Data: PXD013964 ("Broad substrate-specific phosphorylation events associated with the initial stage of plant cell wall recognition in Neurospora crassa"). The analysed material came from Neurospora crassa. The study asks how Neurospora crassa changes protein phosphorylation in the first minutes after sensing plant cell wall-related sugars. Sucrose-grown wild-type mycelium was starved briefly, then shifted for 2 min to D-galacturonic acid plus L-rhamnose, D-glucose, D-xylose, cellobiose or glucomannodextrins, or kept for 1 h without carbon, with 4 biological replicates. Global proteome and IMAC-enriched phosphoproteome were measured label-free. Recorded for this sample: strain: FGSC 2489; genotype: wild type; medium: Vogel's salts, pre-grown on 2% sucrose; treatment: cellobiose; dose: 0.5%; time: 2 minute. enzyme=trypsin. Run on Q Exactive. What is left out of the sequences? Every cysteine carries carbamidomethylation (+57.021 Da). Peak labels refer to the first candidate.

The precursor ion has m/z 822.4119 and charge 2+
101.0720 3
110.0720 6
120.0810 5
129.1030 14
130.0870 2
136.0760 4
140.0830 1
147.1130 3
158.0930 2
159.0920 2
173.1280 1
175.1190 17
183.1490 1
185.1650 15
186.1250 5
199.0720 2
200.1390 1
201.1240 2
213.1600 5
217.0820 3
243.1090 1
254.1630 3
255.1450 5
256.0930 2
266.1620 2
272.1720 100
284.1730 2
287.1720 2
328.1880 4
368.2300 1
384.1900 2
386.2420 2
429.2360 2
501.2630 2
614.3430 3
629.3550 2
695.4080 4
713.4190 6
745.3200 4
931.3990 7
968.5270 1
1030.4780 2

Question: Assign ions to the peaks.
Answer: y1 = 175.1190 | y2 = 272.1720 | y6 = 745.3200 | y7 = 931.3990 | y8 = 1030.4780 | b2 = 213.1600 | b3 = 328.1880 | b4 = 429.2360 | b6 = 614.3430 | b7 = 713.4190 | y1-NH3 = 158.0930 | y2-H2O = 254.1630 | y2-NH3 = 255.1450 | b7-H2O = 695.4080 | a2 = 185.1650 | int. GK = 186.1250 | int. DT-H2O = 199.0720 | int. DT = 217.0820 | int. TGK = 287.1720 | int. TGKV = 386.2420 | imm W = 159.0920

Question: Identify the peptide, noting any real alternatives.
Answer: LVDTGKVWGWDDPR
Chance of being right: 0.99

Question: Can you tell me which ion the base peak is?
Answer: m/z 272.1720 is identified as y2, representing the last 2 residues (PR), charge 1+.

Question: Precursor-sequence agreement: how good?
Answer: The calculated m/z comes out at 822.4125, for an error of -0.7 ppm.

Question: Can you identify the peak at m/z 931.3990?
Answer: m/z 931.3990 is labelled y7, which refers to the last 7 residues (WGWDDPR), charge 1+.